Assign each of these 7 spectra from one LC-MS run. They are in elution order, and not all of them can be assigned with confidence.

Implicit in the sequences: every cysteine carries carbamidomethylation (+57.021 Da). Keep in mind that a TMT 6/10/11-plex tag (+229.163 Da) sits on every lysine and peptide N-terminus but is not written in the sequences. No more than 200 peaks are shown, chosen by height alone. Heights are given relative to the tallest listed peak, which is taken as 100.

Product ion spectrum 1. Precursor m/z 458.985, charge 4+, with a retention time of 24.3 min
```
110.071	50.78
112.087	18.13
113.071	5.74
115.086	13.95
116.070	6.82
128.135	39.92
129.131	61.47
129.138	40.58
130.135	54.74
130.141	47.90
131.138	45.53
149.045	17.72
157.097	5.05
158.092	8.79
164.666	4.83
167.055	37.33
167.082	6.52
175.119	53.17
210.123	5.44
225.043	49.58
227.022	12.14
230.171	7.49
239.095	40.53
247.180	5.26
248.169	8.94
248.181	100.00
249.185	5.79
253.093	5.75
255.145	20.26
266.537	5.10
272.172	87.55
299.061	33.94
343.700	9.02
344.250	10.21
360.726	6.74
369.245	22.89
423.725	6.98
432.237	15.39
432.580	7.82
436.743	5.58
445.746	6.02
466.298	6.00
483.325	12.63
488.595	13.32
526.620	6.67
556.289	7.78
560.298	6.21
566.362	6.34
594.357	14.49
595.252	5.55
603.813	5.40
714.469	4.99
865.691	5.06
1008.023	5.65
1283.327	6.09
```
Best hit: none found

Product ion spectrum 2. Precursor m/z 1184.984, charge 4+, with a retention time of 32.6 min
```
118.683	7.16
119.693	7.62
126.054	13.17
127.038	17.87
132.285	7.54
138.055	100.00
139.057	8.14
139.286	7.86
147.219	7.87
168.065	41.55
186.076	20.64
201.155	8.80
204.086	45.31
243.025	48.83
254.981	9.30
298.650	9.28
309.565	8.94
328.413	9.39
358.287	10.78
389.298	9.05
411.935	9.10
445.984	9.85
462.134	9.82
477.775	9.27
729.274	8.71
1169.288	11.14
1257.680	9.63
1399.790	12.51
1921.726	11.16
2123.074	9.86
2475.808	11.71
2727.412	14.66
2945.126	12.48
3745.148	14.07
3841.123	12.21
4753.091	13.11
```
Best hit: unknown

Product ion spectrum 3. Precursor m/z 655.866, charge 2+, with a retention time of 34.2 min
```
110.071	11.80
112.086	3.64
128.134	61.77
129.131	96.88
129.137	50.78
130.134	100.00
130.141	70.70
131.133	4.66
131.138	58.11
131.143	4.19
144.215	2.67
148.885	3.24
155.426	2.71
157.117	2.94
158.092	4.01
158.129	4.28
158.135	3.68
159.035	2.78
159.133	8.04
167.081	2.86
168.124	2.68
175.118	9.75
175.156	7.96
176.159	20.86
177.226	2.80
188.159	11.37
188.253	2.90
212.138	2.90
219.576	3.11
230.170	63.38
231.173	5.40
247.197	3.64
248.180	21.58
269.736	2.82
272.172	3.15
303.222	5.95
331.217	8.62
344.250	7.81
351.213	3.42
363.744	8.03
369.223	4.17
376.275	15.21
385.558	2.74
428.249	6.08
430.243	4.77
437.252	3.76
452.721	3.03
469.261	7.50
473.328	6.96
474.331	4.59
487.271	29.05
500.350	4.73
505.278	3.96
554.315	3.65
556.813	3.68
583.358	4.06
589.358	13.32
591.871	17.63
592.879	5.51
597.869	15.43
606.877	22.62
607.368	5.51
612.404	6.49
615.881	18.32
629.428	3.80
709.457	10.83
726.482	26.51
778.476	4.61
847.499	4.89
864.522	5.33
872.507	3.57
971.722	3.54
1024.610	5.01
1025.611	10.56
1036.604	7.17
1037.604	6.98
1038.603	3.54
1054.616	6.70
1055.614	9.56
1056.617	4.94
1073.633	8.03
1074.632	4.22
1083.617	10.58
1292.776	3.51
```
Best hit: TSS[Phospho]PPRK (60%)
Matched peaks:
376.275: y1
629.428: y3
726.482: y4
363.744: y4^2+
331.217: b1
612.404: y3-NH3
709.457: y4-NH3
487.271: b3-H3PO4
303.222: a1
606.877: p-H3PO4^2+
351.213: internal PPR
112.086: Imm-R-NH3
230.170: whole tag
128.134: tag reporter
129.131: tag reporter
129.137: tag reporter
130.134: tag reporter
130.141: tag reporter
131.133: tag reporter
131.138: tag reporter
131.143: tag reporter
231.173: whole tag isotope

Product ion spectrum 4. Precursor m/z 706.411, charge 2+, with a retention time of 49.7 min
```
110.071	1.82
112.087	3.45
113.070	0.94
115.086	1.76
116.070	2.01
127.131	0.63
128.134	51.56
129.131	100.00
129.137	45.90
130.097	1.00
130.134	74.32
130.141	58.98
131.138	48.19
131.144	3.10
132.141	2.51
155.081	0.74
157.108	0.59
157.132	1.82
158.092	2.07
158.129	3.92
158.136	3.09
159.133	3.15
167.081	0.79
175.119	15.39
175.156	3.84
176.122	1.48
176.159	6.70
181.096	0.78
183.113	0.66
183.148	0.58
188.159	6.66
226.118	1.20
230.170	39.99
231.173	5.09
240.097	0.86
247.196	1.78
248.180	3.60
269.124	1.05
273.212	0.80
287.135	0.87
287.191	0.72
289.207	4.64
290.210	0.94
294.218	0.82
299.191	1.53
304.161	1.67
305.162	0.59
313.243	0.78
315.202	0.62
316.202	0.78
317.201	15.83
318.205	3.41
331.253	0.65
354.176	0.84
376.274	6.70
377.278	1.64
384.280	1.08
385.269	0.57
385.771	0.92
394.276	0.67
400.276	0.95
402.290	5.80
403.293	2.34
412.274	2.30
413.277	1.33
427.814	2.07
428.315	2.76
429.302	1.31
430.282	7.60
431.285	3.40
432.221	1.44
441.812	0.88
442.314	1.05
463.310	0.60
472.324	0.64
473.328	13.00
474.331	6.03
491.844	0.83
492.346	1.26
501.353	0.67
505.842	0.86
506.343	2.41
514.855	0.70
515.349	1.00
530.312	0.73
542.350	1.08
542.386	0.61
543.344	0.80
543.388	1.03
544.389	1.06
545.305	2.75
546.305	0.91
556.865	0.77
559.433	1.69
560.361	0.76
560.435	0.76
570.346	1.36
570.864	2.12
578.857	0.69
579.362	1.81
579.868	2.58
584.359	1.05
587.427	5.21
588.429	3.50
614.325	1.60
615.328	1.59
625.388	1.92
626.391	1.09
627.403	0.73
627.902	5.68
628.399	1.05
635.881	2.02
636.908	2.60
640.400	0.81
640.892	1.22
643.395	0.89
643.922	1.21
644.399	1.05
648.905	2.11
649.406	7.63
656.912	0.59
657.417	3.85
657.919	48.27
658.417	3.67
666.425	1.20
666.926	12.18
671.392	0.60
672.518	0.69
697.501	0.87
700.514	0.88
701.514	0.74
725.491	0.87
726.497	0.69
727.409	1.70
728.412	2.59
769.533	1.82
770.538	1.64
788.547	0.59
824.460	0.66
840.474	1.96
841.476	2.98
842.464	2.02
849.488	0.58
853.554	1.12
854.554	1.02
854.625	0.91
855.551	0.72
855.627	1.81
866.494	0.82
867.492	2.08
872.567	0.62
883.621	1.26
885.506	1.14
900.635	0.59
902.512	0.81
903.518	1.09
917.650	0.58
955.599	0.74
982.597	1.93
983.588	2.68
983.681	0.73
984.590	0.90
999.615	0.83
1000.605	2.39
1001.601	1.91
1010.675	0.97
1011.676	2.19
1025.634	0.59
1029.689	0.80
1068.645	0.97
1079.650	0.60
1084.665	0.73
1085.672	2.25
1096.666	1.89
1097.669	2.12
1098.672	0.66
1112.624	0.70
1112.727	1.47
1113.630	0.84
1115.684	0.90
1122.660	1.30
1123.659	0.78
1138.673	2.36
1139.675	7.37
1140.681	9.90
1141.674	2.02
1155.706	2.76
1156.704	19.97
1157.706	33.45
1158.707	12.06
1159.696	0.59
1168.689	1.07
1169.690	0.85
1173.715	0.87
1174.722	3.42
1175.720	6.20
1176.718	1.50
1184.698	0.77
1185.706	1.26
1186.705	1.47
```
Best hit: KLS[Phospho]LQER (90%)
Modified residues: phosphorylation on S3
Matched peaks:
175.119: y1
304.161: y2
432.221: y3
545.305: y4
587.427: b1
700.514: b2
157.108: y1-H2O
158.092: y1-NH3
287.135: y2-NH3
614.325: y5-H3PO4
727.409: y6-H3PO4
769.533: b3-H3PO4
441.812: b4-H3PO4^2+
1010.675: b5-H3PO4
505.842: b5-H3PO4^2+
559.433: a1
672.518: a2
657.417: p-H3PO4^2+
112.087: Imm-R-NH3
230.170: whole tag
127.131: tag reporter
128.134: tag reporter
129.131: tag reporter
129.137: tag reporter
130.134: tag reporter
130.141: tag reporter
131.138: tag reporter
131.144: tag reporter
132.141: tag reporter isotope
176.122: y1 isotope
231.173: whole tag isotope
305.162: y2 isotope
546.305: y4 isotope
560.435: a1 isotope
588.429: b1 isotope
701.514: b2 isotope
770.538: b3-H3PO4 isotope

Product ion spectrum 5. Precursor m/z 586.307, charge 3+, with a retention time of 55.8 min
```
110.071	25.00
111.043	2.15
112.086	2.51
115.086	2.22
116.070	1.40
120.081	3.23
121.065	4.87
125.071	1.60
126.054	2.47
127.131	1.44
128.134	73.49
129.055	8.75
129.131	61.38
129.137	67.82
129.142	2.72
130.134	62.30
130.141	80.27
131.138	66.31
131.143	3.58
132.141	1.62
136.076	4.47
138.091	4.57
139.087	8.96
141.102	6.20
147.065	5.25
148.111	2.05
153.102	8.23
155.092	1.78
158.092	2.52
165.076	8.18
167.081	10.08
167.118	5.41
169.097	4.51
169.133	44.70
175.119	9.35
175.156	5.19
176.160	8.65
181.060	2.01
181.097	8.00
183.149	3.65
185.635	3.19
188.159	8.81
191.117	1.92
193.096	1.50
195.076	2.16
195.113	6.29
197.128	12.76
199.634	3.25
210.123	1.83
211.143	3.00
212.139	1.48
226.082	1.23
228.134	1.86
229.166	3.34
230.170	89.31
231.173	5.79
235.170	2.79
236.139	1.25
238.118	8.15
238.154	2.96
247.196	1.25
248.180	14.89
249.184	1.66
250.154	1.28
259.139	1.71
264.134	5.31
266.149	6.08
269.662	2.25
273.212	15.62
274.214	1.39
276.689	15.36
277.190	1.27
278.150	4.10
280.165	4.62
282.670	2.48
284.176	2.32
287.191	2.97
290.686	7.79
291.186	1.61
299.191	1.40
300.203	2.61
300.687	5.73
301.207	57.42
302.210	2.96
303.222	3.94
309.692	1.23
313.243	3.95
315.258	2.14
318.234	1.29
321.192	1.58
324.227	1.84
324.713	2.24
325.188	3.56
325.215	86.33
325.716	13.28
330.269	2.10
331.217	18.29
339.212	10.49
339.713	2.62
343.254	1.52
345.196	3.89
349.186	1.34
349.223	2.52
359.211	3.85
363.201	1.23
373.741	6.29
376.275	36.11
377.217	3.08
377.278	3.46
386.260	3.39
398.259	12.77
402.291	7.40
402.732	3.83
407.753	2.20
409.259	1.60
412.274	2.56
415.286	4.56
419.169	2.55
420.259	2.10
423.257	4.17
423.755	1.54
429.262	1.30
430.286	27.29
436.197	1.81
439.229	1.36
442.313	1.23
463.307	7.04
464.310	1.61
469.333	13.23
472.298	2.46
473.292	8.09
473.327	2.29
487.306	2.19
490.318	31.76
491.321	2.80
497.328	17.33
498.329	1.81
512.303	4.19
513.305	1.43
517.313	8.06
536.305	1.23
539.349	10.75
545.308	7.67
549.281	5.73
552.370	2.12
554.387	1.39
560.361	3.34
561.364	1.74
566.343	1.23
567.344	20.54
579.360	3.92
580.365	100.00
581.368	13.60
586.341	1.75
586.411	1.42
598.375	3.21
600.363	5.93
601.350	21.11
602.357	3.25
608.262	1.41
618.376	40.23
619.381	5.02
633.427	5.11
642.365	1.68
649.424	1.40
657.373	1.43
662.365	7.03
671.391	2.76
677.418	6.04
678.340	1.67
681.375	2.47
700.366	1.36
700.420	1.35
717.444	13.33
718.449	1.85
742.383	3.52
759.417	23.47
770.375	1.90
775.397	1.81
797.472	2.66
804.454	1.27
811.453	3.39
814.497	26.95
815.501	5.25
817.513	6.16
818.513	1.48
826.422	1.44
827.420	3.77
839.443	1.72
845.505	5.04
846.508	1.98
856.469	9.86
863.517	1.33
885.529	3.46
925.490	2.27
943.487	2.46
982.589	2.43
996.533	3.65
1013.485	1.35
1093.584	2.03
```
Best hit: no peptide assigned

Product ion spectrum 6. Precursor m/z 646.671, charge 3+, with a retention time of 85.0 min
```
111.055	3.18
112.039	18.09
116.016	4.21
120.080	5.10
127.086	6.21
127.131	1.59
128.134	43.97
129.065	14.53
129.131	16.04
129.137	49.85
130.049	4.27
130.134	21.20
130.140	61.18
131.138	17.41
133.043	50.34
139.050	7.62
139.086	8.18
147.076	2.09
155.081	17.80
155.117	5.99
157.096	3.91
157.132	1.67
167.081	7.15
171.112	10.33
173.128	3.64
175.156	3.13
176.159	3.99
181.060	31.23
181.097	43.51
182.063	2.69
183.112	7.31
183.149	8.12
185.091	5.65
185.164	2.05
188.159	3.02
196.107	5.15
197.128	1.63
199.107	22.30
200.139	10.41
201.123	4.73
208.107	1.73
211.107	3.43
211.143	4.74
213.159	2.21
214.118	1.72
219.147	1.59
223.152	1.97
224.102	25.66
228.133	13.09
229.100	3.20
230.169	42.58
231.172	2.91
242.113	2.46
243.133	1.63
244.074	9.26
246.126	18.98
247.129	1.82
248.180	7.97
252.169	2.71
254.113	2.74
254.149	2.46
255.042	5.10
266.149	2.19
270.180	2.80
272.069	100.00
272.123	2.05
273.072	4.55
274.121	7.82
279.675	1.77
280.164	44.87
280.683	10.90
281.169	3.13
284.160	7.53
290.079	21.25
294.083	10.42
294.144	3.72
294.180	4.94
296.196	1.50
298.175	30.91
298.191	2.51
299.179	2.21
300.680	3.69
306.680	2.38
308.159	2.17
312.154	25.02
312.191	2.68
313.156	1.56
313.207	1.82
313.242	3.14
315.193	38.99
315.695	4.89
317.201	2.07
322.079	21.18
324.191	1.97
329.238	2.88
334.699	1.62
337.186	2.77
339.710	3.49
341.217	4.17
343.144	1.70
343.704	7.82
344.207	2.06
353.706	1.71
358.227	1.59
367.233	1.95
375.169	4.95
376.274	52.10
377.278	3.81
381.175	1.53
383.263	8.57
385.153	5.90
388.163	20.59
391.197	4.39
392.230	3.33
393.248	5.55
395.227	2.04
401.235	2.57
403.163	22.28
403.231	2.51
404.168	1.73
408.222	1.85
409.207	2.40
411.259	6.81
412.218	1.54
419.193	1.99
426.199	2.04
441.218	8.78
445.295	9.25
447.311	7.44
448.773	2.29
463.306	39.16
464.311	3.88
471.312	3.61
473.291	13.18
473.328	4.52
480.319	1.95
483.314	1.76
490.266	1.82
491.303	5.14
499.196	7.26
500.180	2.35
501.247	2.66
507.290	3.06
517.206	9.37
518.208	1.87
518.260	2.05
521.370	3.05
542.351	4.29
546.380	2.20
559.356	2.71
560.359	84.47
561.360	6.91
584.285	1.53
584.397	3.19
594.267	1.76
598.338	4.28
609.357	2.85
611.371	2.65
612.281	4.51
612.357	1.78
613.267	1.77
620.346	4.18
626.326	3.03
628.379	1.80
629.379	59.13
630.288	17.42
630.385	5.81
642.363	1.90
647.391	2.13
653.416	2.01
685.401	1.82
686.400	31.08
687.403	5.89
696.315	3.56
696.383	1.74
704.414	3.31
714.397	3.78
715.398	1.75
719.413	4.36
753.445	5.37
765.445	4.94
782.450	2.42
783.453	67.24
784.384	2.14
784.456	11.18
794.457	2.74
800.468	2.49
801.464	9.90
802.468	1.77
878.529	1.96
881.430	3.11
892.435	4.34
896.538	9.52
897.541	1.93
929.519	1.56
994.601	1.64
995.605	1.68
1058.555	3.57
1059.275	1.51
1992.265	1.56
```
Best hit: unknown

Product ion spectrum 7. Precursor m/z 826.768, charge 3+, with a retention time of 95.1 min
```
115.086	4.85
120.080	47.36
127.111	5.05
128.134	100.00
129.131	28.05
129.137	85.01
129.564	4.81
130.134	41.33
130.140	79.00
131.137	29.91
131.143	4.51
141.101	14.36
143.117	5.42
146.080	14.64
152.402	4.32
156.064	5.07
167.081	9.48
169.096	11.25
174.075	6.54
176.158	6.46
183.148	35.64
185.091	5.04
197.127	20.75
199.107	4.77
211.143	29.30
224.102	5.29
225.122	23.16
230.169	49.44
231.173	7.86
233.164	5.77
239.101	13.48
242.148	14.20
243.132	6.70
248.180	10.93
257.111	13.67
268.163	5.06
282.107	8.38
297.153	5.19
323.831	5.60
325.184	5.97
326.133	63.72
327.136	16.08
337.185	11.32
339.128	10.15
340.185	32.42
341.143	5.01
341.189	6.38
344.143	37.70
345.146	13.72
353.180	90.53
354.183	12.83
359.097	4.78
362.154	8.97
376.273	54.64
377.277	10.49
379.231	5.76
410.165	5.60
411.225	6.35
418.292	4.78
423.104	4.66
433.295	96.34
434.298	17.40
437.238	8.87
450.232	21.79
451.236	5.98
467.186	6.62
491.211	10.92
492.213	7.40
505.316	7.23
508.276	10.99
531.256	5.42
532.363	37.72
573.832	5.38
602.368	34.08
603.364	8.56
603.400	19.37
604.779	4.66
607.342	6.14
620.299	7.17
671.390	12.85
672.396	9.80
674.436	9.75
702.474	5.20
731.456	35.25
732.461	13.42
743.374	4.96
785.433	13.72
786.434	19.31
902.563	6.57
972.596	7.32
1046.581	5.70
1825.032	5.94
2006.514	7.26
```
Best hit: no reliable match

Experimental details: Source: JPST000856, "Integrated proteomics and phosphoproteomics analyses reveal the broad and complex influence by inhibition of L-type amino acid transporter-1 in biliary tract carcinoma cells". The biological material was derived from Homo sapiens. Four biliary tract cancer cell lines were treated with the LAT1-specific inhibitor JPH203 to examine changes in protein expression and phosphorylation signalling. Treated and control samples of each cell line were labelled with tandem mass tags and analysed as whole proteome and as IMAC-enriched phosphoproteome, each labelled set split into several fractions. Conditions of this sample: strain: KKU-100; material: biliary tract cancer cells; extract: IMAC phosphopeptide enrichment. Enzyme used for proteolysis: trypsin. The instrument in this experiment was Q Exactive.